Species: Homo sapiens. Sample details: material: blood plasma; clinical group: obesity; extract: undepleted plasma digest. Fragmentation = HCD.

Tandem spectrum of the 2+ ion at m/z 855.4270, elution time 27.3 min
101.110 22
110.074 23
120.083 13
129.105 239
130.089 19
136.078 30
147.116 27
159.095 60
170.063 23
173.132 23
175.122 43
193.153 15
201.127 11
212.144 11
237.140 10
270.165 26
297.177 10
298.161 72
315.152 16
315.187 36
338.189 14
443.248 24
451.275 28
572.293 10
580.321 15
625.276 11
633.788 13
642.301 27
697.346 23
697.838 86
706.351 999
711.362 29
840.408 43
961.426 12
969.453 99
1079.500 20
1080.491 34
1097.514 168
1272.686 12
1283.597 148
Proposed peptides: {"[Acetyl]-QKKWQEEMELYR": "confident, 99%"}
Mods: acetylation on the N-terminus
Formula: C76H116N20O23S
Error: +8.9 ppm
Bond coverage: 10 of 11
Protein's organism: Homo sapiens
Precursor neutral mass: 1708.839 Da
Residues whose order the peaks leave open: Q1-K2
Marked peaks: 175.122 = y1, 338.189 = y2, 451.275 = y3, 580.321 = y4, 711.362 = y5, 840.408 = y6, 969.453 = y7, 1097.514 = y8, 1283.597 = y9, 642.301 = y9(2+), 706.351 = y10(2+), 1079.500 = y8-18, 1080.491 = y8-17, 633.788 = y9-17(2+), 697.346 = y10-18(2+), 697.838 = y10-17(2+), 315.152 = int WQ, 315.187 = int KW, 443.248 = int KWQ, 572.293 = int KWQE, 101.110 = K immonium, 136.078 = Y immonium, 159.095 = W immonium